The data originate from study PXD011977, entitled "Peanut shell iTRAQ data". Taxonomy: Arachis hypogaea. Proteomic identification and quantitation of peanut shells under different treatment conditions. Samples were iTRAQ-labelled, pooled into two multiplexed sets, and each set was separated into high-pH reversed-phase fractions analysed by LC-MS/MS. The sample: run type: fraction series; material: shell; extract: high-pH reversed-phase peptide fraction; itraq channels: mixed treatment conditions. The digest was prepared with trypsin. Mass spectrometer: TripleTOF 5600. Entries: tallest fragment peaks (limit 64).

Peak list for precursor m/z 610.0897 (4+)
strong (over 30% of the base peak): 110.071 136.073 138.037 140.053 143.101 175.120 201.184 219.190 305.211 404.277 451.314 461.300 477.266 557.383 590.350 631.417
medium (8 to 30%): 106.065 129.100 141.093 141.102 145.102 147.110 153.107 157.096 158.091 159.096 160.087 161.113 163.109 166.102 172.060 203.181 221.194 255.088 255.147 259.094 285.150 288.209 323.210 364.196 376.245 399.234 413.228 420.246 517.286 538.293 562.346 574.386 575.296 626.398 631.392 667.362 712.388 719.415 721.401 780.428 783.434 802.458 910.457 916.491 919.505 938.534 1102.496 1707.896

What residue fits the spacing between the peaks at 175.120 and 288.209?
The distance between the peaks is 113.089, which fits the residue mass of leucine or isoleucine (L/I), 113.084.

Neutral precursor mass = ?
M = (m/z − 1.00728) × 4 = 2436.330 Da.

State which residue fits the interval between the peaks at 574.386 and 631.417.
With a residue mass of 57.021, glycine (G) matches the gap of 57.031.

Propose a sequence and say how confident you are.
(itraq8)-VGLGVEK(itraq8)DDDEN(deam)GLVLR
Probability correct: 0.95
Alternative assignments: none in contention

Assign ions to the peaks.
461.300: b2
175.120: y1
404.277: b1
557.383: y5
631.417: b4
574.386: b3
158.091: y1-NH3
783.434: y7-H2O
288.209: y2
1707.896: y12
916.491: y8

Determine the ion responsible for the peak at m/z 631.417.
At m/z 631.417: b4, corresponding to the first 4 residues (VGLG), charge 1+.